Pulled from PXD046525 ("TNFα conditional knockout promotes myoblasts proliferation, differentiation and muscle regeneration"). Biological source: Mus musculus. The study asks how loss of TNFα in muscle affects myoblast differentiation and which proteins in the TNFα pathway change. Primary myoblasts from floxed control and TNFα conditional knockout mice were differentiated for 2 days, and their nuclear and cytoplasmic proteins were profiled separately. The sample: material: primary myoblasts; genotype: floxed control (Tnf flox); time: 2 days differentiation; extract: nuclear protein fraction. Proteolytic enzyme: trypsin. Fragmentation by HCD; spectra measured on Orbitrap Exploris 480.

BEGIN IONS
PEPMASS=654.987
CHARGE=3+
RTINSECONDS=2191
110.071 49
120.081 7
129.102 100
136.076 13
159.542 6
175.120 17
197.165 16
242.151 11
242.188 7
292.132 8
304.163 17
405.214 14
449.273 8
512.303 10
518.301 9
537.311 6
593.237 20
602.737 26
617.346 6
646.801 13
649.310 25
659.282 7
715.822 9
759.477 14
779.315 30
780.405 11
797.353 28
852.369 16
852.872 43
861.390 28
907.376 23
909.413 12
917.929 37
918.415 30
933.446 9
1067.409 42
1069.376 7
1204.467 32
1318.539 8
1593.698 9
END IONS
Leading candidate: KIQYLIHC[+57.0215]QWC[+57.0215]EER
Match probability: 0.90
Alternatives: none found
Theoretical neutral mass: 1961.9240 Da
Intensity explained: 68%
Organism: Mus musculus
Stretches of unproven order: C11-E12
Fragment matches:
175.120 → y1
304.163 → y2
593.237 → y4
779.315 → y5
907.376 → y6
1067.409 → y7
1204.467 → y8
602.737 → y8^2
659.282 → y9^2
715.822 → y10^2
1593.698 → y11
797.353 → y11^2
861.390 → y12^2
917.929 → y13^2
242.188 → b2
759.477 → b6
852.872 → y12-NH3^2
909.413 → y13-NH3^2
649.310 → prec-NH3^3
242.151 → IQ internal
292.132 → QY internal
405.214 → IQY internal
518.301 → IQYL internal
110.071 → Imm-H
136.076 → Imm-Y